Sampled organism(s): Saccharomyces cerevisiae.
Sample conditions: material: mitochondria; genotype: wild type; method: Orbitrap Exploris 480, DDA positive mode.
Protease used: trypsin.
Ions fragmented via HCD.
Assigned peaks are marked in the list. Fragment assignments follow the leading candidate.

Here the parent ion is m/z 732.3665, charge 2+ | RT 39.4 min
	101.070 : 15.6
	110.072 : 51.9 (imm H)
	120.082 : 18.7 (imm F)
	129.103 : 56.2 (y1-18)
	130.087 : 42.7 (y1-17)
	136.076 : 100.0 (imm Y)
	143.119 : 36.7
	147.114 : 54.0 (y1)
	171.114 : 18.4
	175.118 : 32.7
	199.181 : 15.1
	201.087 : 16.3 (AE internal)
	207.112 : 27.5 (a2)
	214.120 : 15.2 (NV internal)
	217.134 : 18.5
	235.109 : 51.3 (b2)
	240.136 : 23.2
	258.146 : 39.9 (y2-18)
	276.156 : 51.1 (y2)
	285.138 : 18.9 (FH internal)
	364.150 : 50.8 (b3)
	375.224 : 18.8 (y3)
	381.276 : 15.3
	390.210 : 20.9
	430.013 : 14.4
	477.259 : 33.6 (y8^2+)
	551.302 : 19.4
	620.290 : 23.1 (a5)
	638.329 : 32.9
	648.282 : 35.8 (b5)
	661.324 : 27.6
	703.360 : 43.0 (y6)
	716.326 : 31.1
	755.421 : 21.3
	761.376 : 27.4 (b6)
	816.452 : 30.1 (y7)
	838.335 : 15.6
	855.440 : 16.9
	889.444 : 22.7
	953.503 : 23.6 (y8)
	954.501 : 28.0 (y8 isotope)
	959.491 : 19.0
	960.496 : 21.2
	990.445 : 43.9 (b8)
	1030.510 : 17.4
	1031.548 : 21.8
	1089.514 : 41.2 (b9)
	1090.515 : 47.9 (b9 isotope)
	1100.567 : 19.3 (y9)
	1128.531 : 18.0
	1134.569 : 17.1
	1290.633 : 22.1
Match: YAEFHIDNVVEK
Match probability: 99%
Competing matches: none found
PTMs: none | Formula: C67H98N16O21 | Mass error: +6.3 ppm | Matched intensity: 65% | Backbone bonds with an ion: 9 of 11 | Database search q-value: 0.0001 | Protein: Iron-sulfur cluster assembly factor IBA57, mitochondrial (IBA57, P47158)